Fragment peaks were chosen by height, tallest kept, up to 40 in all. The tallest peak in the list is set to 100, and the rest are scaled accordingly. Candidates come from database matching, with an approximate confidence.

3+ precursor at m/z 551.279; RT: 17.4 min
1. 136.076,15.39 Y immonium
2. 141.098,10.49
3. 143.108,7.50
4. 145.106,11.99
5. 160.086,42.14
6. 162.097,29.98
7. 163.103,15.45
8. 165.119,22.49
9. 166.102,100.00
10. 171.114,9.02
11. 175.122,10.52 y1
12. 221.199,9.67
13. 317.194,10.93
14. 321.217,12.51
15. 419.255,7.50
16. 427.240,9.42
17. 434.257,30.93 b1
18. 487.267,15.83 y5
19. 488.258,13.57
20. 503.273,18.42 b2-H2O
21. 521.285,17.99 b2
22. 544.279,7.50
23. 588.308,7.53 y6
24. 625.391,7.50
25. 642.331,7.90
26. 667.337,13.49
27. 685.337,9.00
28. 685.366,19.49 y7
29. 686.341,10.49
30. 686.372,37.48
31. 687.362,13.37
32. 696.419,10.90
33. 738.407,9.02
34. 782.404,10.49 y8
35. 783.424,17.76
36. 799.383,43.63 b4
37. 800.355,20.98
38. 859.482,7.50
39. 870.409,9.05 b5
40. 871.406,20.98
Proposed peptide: (itraq8)-ESYDAPPTPSGAR [high]
PTMs: an iTRAQ 8-plex tag on the N-terminus
Formula: C64[13C]7H110N19[15N]O25
Calculated monoisotopic mass: 1650.8156 Da
Share of listed intensity explained: 28%
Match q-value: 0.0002
Protein: UBZ4-type domain-containing protein (WRNIP1, A0ABI7XUC9)
Taxon: Felis catus
Neutral mass: 1650.815 Da
Order not fixed by the main ion series: Y3-D4, P9-A12

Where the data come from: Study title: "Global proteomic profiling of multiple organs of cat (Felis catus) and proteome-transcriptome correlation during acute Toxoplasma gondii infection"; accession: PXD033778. Species of origin: Felis catus. The digesting enzyme was trypsin. MS/MS acquired on TripleTOF 5600.